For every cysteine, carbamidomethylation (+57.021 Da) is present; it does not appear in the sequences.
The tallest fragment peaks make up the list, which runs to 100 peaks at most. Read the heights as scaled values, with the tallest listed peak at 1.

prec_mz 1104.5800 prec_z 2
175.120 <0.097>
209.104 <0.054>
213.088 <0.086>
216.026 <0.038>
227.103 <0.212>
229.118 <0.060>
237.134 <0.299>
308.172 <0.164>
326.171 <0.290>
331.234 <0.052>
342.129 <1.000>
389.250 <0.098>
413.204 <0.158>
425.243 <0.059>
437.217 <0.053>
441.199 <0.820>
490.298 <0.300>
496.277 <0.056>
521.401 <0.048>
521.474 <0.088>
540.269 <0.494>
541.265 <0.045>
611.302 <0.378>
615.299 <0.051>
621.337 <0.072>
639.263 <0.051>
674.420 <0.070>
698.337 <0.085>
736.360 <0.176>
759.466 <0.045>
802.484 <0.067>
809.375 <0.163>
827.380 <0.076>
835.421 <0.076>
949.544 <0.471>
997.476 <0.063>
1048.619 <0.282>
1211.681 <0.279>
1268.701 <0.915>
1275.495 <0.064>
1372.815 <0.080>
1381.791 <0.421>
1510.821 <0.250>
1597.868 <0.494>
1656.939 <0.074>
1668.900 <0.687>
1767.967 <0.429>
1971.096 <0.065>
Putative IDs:
  DPEVVASELGYVFQAITLTR (very high, 99%)
Modified residues: none
Calculated monoisotopic mass: 2207.1474 Da
Intensity explained: 85%
Protein's organism: Homo sapiens
Order taken from the database: D1-P2, A15-I16, L18-T19
Fragment ions: 342.13 = b(3) | 1268.70 = y(11) | 441.20 = b(4) | 1668.90 = y(15) | 540.27 = b(5) | 1597.87 = y(14) | 949.54 = y(8) | 1767.97 = y(16) | 1381.79 = y(12) | 611.30 = b(6) | 490.30 = y(4) | 326.17 = int(PEV) | 1048.62 = y(9) | 1211.68 = y(10) | 1510.82 = y(13) | 227.10 = int(PE) | 809.38 = b(8)-18 | 413.20 = a(4) | 389.25 = y(3) | 175.12 = y(1) | 213.09 = b(2) | 698.34 = b(7) | 827.38 = b(8) | 674.42 = y(6) | 802.48 = y(7) | 997.48 = b(10) | 229.12 = int(EV) | 425.24 = int(PEVV) | 496.28 = int(PEVVA)

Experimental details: Derived from Homo sapiens. Conditions of this sample: material: cord blood-derived erythroid cells; fraction: SCX fraction 4; method: Q Exactive, label-free. The peptides result from digestion with trypsin. Fragmentation | HCD.